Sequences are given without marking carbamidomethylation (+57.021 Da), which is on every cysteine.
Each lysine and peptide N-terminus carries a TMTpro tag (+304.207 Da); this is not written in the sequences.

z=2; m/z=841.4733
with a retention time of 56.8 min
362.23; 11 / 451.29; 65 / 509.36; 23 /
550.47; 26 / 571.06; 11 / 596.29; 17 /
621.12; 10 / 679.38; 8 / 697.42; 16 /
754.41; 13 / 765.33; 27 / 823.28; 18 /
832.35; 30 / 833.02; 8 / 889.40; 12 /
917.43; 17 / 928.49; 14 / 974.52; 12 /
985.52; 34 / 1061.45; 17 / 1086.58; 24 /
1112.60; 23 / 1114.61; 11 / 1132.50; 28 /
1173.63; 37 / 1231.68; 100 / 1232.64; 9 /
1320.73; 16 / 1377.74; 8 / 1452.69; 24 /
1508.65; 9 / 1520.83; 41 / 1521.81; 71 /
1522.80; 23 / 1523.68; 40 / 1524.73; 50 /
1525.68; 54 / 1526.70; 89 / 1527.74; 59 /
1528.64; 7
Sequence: GFSTGYGSAVK
Confidence: 99%
Modifications: only the fixed ones
Elemental formula: C64[13C]14H122N14[15N]4O22
Calculated mass: 1680.9332 Da
Precursor error: -0.7 ppm
Explained intensity: 51%
Source protein: Alcohol dehydrogenase 1 (Adh1, P00329)
Species: Mus musculus
Precursor neutral mass: 1680.932 Da
Cleavage: one end was not made by the enzyme
Fragment ions: 362.23 -> b1, 451.29 -> y1, 509.36 -> b2, 550.47 -> y2, 596.29 -> b3, 679.38 -> b4-H2O, 697.42 -> b4, 754.41 -> b5, 765.33 -> y5, 832.35 -> precursor-H2O^2+, 889.40 -> a6, 917.43 -> b6, 928.49 -> y6, 974.52 -> b7, 985.52 -> y7, 1061.45 -> b8, 1086.58 -> y8, 1114.61 -> b9-H2O, 1132.50 -> b9, 1173.63 -> y9, 1231.68 -> b10, 1232.64 -> b10 iso1, 1320.73 -> y10

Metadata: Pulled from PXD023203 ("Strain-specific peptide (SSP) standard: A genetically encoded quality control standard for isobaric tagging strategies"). The material is from Mus musculus. Sample conditions: material: liver; mixed channels: liver from 8 mouse strains (129S1/SvImJ, A/J, C57BL/6J, CAST/EiJ, NOD/ShiLtJ, NZO/HlLtJ, PWK/PhJ, WSB/EiJ). Protease: trypsin. MS2 spectra: CID, acquired on Orbitrap Eclipse. Fragment m/z values are accurate only to about 0.5.